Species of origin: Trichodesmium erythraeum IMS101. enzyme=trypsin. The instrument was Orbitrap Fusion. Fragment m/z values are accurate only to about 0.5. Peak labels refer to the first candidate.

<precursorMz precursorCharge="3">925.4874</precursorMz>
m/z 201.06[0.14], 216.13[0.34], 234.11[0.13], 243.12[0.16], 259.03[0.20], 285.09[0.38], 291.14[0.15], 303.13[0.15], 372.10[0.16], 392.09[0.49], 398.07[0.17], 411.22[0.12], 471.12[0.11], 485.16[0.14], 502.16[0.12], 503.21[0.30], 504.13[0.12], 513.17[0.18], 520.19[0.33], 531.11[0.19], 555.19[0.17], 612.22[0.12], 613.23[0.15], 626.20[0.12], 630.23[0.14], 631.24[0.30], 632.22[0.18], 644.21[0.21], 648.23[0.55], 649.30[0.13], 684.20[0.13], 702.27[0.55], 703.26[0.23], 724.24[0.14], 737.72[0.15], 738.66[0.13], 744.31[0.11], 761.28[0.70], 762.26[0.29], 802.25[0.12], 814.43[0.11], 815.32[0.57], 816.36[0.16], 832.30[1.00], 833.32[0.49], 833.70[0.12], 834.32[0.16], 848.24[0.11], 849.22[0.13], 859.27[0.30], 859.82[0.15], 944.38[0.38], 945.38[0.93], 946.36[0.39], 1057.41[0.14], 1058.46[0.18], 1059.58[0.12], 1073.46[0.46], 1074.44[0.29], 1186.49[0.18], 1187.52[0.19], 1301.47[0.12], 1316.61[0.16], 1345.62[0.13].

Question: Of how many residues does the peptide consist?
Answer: Length: 25 residues.

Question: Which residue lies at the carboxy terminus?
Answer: K, lysine.

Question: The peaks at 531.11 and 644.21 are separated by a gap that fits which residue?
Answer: Here the gap is 113.10, a match for leucine or isoleucine (L/I) with its residue mass of 113.08.

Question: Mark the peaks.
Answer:
| m/z | ion |
|---|---|
| 234.11 | y2 +SK |
| 291.14 | y3 +G |
| 392.09 | y4 +T |
| 520.19 | y5 +Q |
| 648.23 | y6 +Q |
| 761.28 | y7 +I |
| 832.30 | y8 +A |
| 945.38 | y9 +L |
| 1058.46 | y10 +L |
| 1187.52 | y11 +E |
| 1316.61 | y12 +E |
| 303.13 | b3 +SQS |
| 531.11 | b5 +ID |
| 644.21 | b6 +I |
| 485.16 | b9++ +PKV |
| 1345.62 | b12 +DDF |
| 859.27 | b15++ +LEE |
| 502.16 | y5-H2O |
| 630.23 | y6-H2O |
| 744.31 | y7-NH3 |
| 815.32 | y8-NH3 |
| 944.38 | y17-H2O++ |
| 285.09 | b3-H2O |
| 398.07 | b4-H2O |
| 513.17 | b5-H2O |
| 626.20 | b6-H2O |
| 724.24 | b7-NH3 |
| 503.21 | y5-NH3 or a5 |
| 649.30 | y6 13C |
| 762.26 | y7 13C |
| 816.36 | y8-NH3 13C |
| 833.32 | y8 13C |
| 946.36 | y9 13C |
| 1059.58 | y10 13C |

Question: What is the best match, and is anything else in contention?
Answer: SQSIDIPKVDDFLEELLAIQQTGSK - confident

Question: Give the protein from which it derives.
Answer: DNA recombination-mediator protein A (Tery_2745, Q110Z5), residues 2 to 26.